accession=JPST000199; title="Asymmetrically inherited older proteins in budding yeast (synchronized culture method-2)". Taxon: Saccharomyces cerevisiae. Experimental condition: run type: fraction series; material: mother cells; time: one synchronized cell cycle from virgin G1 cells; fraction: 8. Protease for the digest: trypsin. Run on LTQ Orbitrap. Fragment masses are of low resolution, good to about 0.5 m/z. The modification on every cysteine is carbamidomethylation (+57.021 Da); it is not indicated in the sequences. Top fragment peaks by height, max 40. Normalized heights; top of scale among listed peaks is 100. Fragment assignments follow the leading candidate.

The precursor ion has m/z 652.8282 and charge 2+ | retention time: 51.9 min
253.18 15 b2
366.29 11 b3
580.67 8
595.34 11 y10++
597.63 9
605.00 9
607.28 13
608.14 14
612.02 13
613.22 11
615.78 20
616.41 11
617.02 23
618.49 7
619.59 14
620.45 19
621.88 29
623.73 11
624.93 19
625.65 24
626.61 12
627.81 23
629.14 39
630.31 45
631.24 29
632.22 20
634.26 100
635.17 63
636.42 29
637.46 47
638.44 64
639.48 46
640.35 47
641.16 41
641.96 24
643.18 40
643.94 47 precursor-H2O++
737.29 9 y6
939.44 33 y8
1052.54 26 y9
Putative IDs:
- DHLSDYQVVTK | very likely, 90%
PTMs: none; Elemental formula: C57H89N15O20; Precursor error: +0.8 ppm; Explained intensity: 14%; Bond coverage: 4 of 10; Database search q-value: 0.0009; Protein: Proteasome chaperone 3 (IRC25, Q07951); Residues: 90-100; Species: Saccharomyces cerevisiae; Observed mass: 1303.642 Da